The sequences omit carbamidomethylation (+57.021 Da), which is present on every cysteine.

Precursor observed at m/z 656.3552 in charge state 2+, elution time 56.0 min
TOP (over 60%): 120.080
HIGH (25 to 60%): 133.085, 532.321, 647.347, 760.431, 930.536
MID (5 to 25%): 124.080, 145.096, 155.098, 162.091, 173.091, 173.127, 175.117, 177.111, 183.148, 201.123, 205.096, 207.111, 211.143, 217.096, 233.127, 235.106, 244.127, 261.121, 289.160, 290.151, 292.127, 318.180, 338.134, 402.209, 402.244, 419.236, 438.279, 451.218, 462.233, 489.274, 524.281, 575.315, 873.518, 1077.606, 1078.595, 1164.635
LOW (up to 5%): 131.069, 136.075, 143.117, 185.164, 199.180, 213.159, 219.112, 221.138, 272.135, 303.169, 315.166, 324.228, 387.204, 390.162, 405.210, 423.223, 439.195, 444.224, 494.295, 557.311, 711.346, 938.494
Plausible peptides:
* FSFGLLDLPFR, probability 99%
Mods: none
Chemical formula: C65H94N14O15
Precursor error: -4.9 ppm
Share of listed intensity explained: 60%
Bonds covered: 9 of 10
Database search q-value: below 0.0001
Species: Homo sapiens
Neutral mass: 1310.696 Da
Order taken from the database: P9-F10
Peak assignments:
m/z 175.117: y1
m/z 419.236: y3
m/z 532.321: y4
m/z 647.347: y5
m/z 760.431: y6
m/z 873.518: y7
m/z 930.536: y8
m/z 1077.606: y9
m/z 1164.635: y10
m/z 235.106: b2
m/z 439.195: b4
m/z 402.209: y3-NH3
m/z 217.096: b2-H2O
m/z 207.111: a2
m/z 183.148: int. LP-CO
m/z 205.096: int. FG
m/z 211.143: int. LP
m/z 292.127: int. SFG
m/z 318.180: int. FGL
m/z 405.210: int. SFGL
m/z 120.080: imm(F)

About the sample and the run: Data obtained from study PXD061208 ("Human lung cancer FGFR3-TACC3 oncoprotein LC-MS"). The biological source of the sample is Homo sapiens. Sample conditions: strain: A549; material: cell lysate immunoprecipitate; extract: anti-FLAG immunoprecipitation. Peptides were produced with trypsin as the protease. Recorded with HCD fragmentation (instrument: Orbitrap Exploris 480).